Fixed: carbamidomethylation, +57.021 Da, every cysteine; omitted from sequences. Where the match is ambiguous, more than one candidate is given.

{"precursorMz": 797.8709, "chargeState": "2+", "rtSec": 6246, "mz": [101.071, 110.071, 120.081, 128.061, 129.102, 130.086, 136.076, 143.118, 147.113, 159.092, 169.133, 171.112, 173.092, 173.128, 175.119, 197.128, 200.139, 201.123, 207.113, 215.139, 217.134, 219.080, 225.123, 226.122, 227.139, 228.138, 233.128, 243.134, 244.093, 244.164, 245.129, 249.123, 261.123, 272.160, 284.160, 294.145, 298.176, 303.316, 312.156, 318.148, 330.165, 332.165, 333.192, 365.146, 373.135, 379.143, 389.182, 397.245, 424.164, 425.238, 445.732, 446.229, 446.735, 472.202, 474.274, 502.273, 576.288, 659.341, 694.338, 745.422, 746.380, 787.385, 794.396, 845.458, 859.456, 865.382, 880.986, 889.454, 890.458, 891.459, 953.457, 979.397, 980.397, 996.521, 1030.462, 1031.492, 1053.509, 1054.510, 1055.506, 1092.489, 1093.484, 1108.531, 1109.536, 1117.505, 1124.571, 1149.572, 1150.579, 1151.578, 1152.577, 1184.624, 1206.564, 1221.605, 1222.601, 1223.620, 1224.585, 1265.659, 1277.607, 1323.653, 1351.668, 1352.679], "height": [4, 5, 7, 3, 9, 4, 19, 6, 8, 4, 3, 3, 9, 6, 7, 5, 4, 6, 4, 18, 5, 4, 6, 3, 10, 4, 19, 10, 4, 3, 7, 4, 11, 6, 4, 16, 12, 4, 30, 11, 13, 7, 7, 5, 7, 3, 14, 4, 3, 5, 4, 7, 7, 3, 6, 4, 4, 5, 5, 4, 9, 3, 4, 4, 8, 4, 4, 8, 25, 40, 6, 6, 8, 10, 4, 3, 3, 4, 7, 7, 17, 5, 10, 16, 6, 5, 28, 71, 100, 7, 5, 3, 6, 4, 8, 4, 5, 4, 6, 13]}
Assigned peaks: none made
Best match: no reliable match

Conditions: Proteins were proteolysed with trypsin. Fragmentation mode: HCD.